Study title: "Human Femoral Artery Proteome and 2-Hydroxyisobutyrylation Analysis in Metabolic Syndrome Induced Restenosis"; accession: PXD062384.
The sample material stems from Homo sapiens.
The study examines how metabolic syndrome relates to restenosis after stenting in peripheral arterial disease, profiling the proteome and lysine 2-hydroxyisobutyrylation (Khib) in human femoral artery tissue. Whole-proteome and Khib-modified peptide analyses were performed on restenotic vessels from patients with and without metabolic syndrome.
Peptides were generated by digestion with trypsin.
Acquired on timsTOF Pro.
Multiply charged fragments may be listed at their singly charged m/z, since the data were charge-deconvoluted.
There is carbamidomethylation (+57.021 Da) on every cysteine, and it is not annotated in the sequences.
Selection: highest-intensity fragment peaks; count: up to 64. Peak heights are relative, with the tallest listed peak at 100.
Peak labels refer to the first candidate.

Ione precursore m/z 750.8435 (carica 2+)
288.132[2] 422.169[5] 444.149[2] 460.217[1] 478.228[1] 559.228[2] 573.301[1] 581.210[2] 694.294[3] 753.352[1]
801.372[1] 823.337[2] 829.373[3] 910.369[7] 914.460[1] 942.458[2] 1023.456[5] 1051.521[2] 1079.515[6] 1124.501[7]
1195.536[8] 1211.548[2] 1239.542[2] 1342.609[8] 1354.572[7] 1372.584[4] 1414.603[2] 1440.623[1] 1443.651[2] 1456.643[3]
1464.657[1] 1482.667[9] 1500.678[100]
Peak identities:
422.169,y3
559.228,y4
823.337,y6
910.369,y7
1023.456,y8
1124.501,y9
1195.536,y10
1342.609,y11
1443.651,y12
478.228,b5
829.373,b8
942.458,b9
1079.515,b10
1239.542,b11
1354.572,b12
288.132,b3-H2O
460.217,b5-H2O
573.301,b6-H2O
801.372,a8
914.460,a9
1051.521,a10
1211.548,a11
1500.678,precursor
Potential peptides:
#1 GTFATLSELHCDK plus a sodium ion in place of a proton (+21.982 Da), site not determined	fairly high, 90%
Source protein: Hemoglobin subunit beta (HBB, P68871)
Position in protein: 84-96
Species: Homo sapiens